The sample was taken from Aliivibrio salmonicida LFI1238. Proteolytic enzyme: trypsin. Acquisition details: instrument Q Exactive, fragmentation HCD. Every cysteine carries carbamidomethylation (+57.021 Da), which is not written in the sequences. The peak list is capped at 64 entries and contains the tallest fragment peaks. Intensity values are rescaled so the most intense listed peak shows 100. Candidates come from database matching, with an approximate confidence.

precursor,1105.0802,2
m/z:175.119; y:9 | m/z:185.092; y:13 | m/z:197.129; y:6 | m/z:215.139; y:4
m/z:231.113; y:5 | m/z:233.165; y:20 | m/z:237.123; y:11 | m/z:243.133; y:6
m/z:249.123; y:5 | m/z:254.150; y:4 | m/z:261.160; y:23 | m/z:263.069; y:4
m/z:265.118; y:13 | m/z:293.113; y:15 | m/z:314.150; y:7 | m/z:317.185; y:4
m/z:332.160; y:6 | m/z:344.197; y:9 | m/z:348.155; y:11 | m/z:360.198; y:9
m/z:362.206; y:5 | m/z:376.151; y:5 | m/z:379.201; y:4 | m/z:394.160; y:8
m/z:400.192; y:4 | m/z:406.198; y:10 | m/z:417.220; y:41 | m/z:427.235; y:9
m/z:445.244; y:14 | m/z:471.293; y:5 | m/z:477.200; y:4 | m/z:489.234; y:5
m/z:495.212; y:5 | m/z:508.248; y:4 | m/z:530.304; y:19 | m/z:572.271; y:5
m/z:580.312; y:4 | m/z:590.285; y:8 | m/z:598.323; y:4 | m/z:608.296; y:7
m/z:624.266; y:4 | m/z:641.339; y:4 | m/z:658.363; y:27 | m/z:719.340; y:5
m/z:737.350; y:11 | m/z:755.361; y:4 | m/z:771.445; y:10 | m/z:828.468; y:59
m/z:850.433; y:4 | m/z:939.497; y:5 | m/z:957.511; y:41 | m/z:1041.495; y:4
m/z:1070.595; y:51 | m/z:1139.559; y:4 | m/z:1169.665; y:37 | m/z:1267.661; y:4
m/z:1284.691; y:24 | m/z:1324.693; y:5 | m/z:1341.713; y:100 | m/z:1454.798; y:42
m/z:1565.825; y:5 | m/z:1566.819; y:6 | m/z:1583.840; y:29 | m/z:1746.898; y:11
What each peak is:
* 175.119 = y1 +R
* 360.198 = y4 +GGA
* 417.220 = y5 +G
* 530.304 = y6 +I
* 658.363 = y7 +Q
* 771.445 = y8 +L
* 828.468 = y9 +G
* 957.511 = y10 +E
* 1070.595 = y11 +L
* 1169.665 = y12 +V
* 1284.691 = y13 +D
* 1341.713 = y14 +G
* 1454.798 = y15 +L
* 1583.840 = y16 +E
* 1746.898 = y17 +Y
* 261.160 = b2 +LF
* 362.206 = b3 +T
* 755.361 = b6 +TYE
* 1139.559 = b10
* 400.192 = y5-NH3
* 641.339 = y7-NH3
* 939.497 = y10-H2O
* 1267.661 = y13-NH3
* 1324.693 = y14-NH3
* 1565.825 = y16-H2O
* 1566.819 = y16-NH3
* 344.197 = b3-H2O
* 445.244 = b4-H2O
* 737.350 = b6-H2O
* 850.433 = b7-H2O
* 233.165 = a2
* 215.139 = internal-EL-CO
* 231.113 = internal-FT-H2O
* 237.123 = internal-TY-CO
* 243.133 = internal-EL
* 249.123 = internal-FT
* 265.118 = internal-TY
* 293.113 = internal-YE
* 376.151 = internal-TYE-H2O
* 394.160 = internal-TYE
* 406.198 = internal-YEL
* 495.212 = internal-TTYE
Matches: {"LFTTYELGDVLEGLQIGGGAR": "99%"}
Modified residues: none | Chemical formula: C99H157N25O32 | Calculated mass: 2208.1426 Da | Precursor error: +1.4 ppm | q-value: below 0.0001 | Protein's organism: Aliivibrio salmonicida | Order not shown by the fragments: L1-F2, G18-A20